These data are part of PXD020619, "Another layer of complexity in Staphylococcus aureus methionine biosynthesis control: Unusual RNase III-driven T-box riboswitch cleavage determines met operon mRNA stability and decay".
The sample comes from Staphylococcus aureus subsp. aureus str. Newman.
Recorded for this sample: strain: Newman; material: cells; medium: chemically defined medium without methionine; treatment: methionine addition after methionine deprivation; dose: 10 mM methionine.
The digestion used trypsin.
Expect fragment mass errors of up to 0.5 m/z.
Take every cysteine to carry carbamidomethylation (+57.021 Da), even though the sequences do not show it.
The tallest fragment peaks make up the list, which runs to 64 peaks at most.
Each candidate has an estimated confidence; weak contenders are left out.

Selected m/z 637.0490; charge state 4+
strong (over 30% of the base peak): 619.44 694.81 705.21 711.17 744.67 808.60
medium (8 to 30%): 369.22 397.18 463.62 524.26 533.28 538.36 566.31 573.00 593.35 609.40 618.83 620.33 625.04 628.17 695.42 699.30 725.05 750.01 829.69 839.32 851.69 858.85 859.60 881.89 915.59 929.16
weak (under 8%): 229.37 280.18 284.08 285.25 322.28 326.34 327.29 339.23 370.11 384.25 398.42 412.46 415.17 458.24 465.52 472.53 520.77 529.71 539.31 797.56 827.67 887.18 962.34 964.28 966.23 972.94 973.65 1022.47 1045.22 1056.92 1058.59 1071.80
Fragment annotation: {"326.34": "y5++", "694.81": "y12++", "463.62": "y12+++", "744.67": "y13++", "808.60": "y14++", "858.85": "y15++", "573.00": "y15+++", "915.59": "y16++", "972.94": "y17++", "711.17": "y18+++", "415.17": "b4", "1058.59": "b9", "705.21": "y18-H2O+++", "397.18": "b4-H2O"}
Candidate peptides:
1) EDAVWDLTQVFADFAEGDFHPK[Label:13C(6)15N(2)] | probable
Molecular formula: C111[13C]6H161N25[15N]2O37
Precursor mass error: -0.8 ppm
Intensity explained: 45%
Protein's organism: Staphylococcus aureus
Measured neutral mass: 2544.167 Da
Residues whose order the peaks leave open: E1-V4, F11-G17, D18-K22